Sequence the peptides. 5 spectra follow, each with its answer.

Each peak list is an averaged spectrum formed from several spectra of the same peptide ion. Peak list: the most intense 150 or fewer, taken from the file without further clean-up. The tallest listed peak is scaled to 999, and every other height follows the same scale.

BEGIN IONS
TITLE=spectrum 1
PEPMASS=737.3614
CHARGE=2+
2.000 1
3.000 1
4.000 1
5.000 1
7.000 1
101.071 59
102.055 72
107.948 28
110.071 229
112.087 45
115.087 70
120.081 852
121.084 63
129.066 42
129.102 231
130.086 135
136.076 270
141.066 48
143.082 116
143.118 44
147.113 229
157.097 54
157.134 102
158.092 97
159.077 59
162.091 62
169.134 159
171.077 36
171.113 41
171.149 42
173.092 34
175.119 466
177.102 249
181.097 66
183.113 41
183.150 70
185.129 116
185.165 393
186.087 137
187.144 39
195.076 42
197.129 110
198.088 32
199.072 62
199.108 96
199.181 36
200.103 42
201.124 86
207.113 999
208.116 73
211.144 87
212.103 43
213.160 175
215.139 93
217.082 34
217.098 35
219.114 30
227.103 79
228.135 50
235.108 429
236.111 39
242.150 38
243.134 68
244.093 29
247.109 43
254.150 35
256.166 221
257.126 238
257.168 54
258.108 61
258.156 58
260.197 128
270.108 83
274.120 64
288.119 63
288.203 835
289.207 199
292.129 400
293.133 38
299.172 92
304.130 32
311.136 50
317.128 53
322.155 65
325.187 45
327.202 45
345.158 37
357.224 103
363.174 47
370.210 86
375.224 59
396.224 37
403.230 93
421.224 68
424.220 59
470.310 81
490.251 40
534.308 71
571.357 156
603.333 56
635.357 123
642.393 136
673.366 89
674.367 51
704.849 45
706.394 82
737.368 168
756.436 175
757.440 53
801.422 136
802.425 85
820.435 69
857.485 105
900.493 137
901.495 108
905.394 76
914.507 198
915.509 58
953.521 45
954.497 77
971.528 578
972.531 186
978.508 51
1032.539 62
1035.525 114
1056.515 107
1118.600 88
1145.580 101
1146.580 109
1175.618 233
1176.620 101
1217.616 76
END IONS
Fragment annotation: 112.087 is imm(R-NH3), 120.081 is imm(F), 121.084 is imm(F) M+1, 158.092 is y1-NH3, 175.119 is y1, 207.113 is a2, 208.116 is a2 M+1, 217.098 is b2-H2O, 235.108 is b2, 236.111 is b2 M+1, 258.156 is y2-CH4SO, 274.120 is b3-H2O, 292.129 is b3, 293.133 is b3 M+1, 322.155 is y2, 357.224 is y3-CH4SO, 421.224 is y3, 470.310 is y4-CH4SO, 534.308 is y4, 571.357 is y5-CH4SO, 635.357 is y5, 642.393 is y6-CH4SO, 706.394 is y6, 737.368 is p²⁺, 756.436 is y7-CH4SO, 757.440 is y7-CH4SO M+1, 820.435 is y7, 857.485 is y8-CH4SO, 914.507 is y9-CH4SO, 915.509 is y9-CH4SO M+1, 971.528 is y10-CH4SO, 972.531 is y10-CH4SO M+1, 978.508 is y9, 1035.525 is y10, 1118.600 is y11-CH4SO, 1175.618 is y12-CH4SO, 1176.620 is y12-CH4SO M+1
Top candidate: SFGFGGTNATLVM[+15.9949]R, near certain, 99%
Mods: oxidation on M13
Formula: C64H100N18O20S
Share of listed intensity explained: 44%
From protein: 3-oxoacyl-[acyl-carrier-protein] synthase 1 (fabB, P0A953)
Position in protein: 389-402
Residues the ladder does not order: S1-F2, G6-T7

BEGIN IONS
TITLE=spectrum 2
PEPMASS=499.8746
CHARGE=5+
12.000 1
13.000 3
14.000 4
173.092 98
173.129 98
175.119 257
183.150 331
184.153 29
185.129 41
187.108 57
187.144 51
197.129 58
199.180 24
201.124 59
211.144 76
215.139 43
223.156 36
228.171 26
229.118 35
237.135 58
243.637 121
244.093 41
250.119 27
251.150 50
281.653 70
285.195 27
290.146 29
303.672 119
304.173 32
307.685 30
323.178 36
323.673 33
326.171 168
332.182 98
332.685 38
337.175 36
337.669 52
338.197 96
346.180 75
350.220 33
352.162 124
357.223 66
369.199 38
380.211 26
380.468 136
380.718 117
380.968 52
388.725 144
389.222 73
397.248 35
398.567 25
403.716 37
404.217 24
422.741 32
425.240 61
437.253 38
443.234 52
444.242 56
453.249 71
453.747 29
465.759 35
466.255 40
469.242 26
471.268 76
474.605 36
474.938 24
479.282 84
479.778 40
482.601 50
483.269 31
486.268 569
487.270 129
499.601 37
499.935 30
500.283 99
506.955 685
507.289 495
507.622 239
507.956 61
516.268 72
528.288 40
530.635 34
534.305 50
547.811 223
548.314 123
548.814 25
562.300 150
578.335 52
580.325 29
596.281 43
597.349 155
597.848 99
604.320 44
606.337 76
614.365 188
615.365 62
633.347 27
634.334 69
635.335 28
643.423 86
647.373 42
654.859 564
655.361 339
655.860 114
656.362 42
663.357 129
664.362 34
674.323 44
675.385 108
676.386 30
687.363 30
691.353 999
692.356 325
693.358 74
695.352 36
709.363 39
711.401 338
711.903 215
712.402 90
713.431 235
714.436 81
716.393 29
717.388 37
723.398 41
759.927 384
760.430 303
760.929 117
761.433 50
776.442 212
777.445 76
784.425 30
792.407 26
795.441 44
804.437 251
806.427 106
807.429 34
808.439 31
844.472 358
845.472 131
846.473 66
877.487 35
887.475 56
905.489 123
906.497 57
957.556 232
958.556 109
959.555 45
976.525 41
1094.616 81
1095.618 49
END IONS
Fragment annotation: 173.092 is int TA, 173.129 is a2, 175.119 is y1, 183.150 is int PI-CO, 184.153 is int PI-CO M+1, 187.144 is int IT-CO, 197.129 is int PV, 201.124 is b2, 211.144 is int PI, 215.139 is int IT, 223.156 is int HL-CO, 228.171 is int VK, 229.118 is int ID, 237.135 is int VH, 243.637 is y4²⁺, 251.150 is int HL, 290.146 is y2, 307.685 is y5²⁺, 326.171 is int PID, 337.669 is b6-H2O²⁺, 350.220 is int VHL, 352.162 is int DVH, 357.223 is b3, 398.567 is y10³⁺, 422.741 is y7²⁺, 425.240 is int PIDV, 469.242 is y4-NH3, 474.605 is y12³⁺, 474.938 is y12³⁺ M+1, 479.282 is y8²⁺, 479.778 is y8²⁺ M+1, 486.268 is y4, 487.270 is y4 M+1, 506.955 is y13³⁺, 507.289 is y13³⁺ M+1, 507.622 is y13³⁺ M+2, 507.956 is y13³⁺ M+3, 530.635 is y14³⁺, 547.811 is y9²⁺, 548.314 is y9²⁺ M+1, 548.814 is y9²⁺ M+2, 562.300 is int PIDVH, 597.349 is y10²⁺, 597.848 is y10²⁺ M+1, 614.365 is y5, 615.365 is y5 M+1, 654.859 is y11²⁺, 655.361 is y11²⁺ M+1, 655.860 is y11²⁺ M+2, 656.362 is y11²⁺ M+3, 674.323 is b6-H2O, 675.385 is int PIDVHL, 676.386 is int PIDVHL M+1, 711.401 is y12²⁺, 711.903 is y12²⁺ M+1, 712.402 is y12²⁺ M+2, 713.431 is y6, 714.436 is y6 M+1, 759.927 is y13²⁺, 760.430 is y13²⁺ M+1, 760.929 is y13²⁺ M+2, 761.433 is y13²⁺ M+3, 795.441 is y14²⁺, 844.472 is y7, 845.472 is y7 M+1, 846.473 is y7 M+2, 957.556 is y8, 958.556 is y8 M+1, 959.555 is y8 M+2, 1094.616 is y9, 1095.618 is y9 M+1
Top candidate: SLRN[+0.9840]YGITAPIDVHLMVKPVDR, very likely, 85%; SLR[+0.9840]NYGITAPIDVHLMVKPVDR, long shot, 15%
The doubt is over which residue is modified.
Mods: deamidation on N4
Formula: C111H183N31O32S
Share of listed intensity explained: 63%
From protein: Ribulose-phosphate 3-epimerase (rpe, P0AG07)
Position in protein: 55-76
Residues the ladder does not order: S1-L2, N4-T8, P19-V20

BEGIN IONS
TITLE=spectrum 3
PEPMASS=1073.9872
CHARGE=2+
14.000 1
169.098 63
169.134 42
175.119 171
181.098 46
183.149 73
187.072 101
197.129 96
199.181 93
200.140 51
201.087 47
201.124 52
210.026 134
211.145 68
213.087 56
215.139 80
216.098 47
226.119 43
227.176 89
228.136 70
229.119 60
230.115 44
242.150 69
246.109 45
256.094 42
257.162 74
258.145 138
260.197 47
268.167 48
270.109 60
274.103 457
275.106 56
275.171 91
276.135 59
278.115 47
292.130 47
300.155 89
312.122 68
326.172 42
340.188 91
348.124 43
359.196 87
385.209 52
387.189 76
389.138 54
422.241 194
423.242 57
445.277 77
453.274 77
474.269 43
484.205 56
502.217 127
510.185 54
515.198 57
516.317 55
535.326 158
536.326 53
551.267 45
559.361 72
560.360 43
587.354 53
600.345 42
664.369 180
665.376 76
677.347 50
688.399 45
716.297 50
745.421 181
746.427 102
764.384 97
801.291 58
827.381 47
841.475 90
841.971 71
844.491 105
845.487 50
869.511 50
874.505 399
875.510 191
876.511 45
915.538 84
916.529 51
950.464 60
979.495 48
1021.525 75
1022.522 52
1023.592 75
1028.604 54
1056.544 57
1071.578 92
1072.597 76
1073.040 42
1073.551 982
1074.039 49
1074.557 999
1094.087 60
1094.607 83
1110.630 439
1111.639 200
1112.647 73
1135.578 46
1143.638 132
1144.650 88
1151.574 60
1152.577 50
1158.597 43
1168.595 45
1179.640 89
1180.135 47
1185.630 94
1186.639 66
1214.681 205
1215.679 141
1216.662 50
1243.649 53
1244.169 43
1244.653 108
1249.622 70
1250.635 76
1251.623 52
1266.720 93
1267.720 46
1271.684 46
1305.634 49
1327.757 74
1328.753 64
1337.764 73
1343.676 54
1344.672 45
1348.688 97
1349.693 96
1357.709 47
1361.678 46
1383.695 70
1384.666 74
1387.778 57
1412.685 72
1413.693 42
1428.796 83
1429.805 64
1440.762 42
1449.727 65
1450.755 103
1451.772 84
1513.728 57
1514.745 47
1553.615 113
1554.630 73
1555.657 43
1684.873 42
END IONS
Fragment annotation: 246.109 is a3, 256.094 is b3-H2O, 257.162 is y2-H2O, 258.145 is y2-NH3, 274.103 is b3, 275.106 is b3 M+1, 275.171 is y2, 300.155 is int GEI, 340.188 is int PIE, 348.124 is int DMT, 359.196 is a4, 387.189 is b4, 422.241 is y3, 423.242 is y3 M+1, 453.274 is int PIEL, 484.205 is b5-H2O, 502.217 is b5, 535.326 is y4, 536.326 is y4 M+1, 600.345 is int PIELF, 664.369 is y5, 665.376 is y5 M+1, 716.297 is b7-H2O, 874.505 is y7, 875.510 is y7 M+1, 876.511 is y7 M+2, 1071.578 is y9-CH4SO, 1072.597 is y9-CH4SO M+1, 1135.578 is y9, 1349.693 is y11-CH4SO
Top candidate: SGEIDMTYN[+0.9840]NM[+15.9949]PIELFQK, very likely, 85%; SGEIDMTYNN[+0.9840]M[+15.9949]PIELFQK, long shot, 10%
The doubt is over which residue is modified.
Mods: deamidation on N9 and oxidation on M11
Formula: C93H143N21O33S2
Share of listed intensity explained: 24%
Residues the ladder does not order: S1-E3, M6-N9, N10-M11, P12-I13, Q17-K18

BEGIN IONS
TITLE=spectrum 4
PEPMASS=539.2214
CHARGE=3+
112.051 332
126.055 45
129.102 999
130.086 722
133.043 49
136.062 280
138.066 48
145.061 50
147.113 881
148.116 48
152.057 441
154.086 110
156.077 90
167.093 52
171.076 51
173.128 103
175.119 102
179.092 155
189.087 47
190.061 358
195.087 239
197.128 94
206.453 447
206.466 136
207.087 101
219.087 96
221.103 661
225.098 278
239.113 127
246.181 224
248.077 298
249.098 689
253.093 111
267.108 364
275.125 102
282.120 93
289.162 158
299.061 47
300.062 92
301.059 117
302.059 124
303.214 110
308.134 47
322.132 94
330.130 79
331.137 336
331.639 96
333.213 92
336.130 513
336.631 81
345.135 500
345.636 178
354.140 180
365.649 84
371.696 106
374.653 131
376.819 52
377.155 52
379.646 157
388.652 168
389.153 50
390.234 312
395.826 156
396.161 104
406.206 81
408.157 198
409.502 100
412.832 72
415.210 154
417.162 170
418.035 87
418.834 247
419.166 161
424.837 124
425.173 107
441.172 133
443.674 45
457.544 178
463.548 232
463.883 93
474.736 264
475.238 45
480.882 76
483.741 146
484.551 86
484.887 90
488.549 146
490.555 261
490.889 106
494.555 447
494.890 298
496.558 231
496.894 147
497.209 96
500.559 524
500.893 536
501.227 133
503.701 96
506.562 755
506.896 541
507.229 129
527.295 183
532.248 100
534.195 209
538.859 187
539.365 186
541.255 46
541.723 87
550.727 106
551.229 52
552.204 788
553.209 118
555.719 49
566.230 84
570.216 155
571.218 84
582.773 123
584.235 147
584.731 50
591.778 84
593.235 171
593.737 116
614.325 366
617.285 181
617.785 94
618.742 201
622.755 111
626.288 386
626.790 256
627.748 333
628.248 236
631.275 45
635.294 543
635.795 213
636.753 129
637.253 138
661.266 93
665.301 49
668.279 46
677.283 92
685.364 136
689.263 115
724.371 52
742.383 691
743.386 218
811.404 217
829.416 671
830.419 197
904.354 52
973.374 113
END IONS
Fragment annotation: 129.102 is y1-H2O, 130.086 is y1-NH3, 147.113 is y1, 148.116 is y1 M+1, 239.113 is a2, 246.181 is y2, 249.098 is b2-H2O, 267.108 is b2, 282.120 is int SHG, 333.213 is y3, 336.130 is b3-H2O, 354.140 is b3, 371.696 is y8²⁺, 390.234 is y4, 406.206 is y9-H2O²⁺, 415.210 is y9²⁺, 441.172 is int HSTD, 506.562 is p-H3PO4³⁺, 506.896 is p-H3PO4³⁺ M+1, 507.229 is p-H3PO4³⁺ M+2, 527.295 is y5, 552.204 is b5-H2O, 553.209 is b5-H2O M+1, 570.216 is b5, 571.218 is b5 M+1, 614.325 is y6, 622.755 is y12-H2O²⁺, 685.364 is y7, 724.371 is y8-H2O, 742.383 is y8, 743.386 is y8 M+1, 811.404 is y9-H2O, 829.416 is y9, 830.419 is y9 M+1
Top candidate: [+42.0106]-SHSTDH[+79.9663]SGASHGSVK, near certain, 99%
Mods: acetylation on the N-terminus and phosphorylation on H6
Formula: C61H95N22O28P
Share of listed intensity explained: 38%
From protein: Cytochrome bo(3) ubiquinol oxidase subunit 4 (cyoD, P0ABJ6)
Position in protein: 2-16
Residues the ladder does not order: S1-H2, T4-D5

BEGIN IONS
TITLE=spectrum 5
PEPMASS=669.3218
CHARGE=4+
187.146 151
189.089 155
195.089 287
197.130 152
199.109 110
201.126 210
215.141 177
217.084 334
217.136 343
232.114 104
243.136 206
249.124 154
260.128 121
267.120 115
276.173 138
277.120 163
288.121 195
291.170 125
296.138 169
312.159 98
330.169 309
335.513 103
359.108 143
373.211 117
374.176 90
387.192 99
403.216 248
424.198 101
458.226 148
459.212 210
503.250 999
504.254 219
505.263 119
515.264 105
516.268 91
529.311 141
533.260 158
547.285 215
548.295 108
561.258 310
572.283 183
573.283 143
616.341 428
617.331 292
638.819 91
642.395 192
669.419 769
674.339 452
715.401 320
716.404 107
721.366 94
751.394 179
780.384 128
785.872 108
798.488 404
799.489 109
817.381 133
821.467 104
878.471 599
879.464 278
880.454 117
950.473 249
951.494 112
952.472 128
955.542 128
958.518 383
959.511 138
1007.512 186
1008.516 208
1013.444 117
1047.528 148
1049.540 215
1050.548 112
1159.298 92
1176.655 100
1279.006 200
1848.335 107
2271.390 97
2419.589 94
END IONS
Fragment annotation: 296.138 is b3, 373.211 is y3, 374.176 is int PFE, 424.198 is b4, 515.264 is b9-H2O²⁺, 516.268 is int HQHL, 529.311 is y4, 533.260 is a5, 561.258 is b5, 617.331 is y11²⁺, 642.395 is y5, 674.339 is b6, 798.488 is y7, 799.489 is y7 M+1, 952.472 is y16²⁺, 958.518 is y8, 959.511 is y8 M+1, 1047.528 is b9, 1176.655 is y10
Top candidate: SAHQHLPFEC[+57.0215]SFGAFC[+57.0215]GVLRPEK, near certain, 99%
Mods: carbamidomethylation on C10 and carbamidomethylation on C16
Formula: C119H176N34O33S2
Share of listed intensity explained: 23%
From protein: Type I restriction enzyme EcoKI specificity subunit (hsdS, P05719)
Position in protein: 93-115
Residues the ladder does not order: S1-H3, F8-E9, C10-F12, A14-F15, G17-V18, P21-K23

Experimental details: Sample origin: Escherichia coli. Fragmentation technique: HCD.